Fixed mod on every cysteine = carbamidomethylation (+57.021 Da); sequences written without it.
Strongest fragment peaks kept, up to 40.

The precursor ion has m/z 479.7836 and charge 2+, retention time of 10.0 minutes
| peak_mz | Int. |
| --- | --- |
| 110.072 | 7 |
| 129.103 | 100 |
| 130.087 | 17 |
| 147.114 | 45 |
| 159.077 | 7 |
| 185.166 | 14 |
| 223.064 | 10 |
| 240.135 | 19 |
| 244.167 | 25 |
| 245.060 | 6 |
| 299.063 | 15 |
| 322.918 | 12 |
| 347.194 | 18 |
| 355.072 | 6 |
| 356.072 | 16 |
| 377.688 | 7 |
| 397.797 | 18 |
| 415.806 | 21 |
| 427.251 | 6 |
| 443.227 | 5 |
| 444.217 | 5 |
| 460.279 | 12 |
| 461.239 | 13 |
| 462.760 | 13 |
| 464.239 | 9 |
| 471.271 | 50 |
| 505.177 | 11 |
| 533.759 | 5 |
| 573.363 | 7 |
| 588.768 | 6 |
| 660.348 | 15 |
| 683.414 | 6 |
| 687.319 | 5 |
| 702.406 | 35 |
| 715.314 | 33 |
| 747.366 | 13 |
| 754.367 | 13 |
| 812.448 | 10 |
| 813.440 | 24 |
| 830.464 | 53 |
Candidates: {"KQEIIAEK": "99%"}
Modified residues: none; Molecular formula: C42H75N11O14; Monoisotopic mass: 957.5495 Da; Precursor error: +3.3 ppm; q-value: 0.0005; Source protein: Coronin (CORO1C, A0A8D1BY18); Neutral mass: 957.553 Da; Stretches of unproven order: none
Annotation: y_1-H2O (129.103); y_7 (830.464); prec-NH3^2 (471.271); y_1 (147.114); y_6 (702.406); y_7-NH3 (813.440); b_2-NH3 (240.135); y_3 (347.194); y_1-NH3 (130.087); y_4 (460.279); b_7 (812.448); y_5 (573.363); b_6 (683.414)

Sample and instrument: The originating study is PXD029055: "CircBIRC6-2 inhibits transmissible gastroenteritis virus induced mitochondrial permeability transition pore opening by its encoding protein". Species sampled: Sus scrofa domesticus. Experimental condition: strain: IPEC-J2; material: cells; genotype: overexpression of Flag-BIRC6-236aa; treatment: TGEV infection; dose: 1 MOI; time: 12 h after infection; extract: anti-Flag immunoprecipitate. Proteins were digested with trypsin. Note that the data were acquired on Orbitrap Fusion Lumos with HCD fragmentation.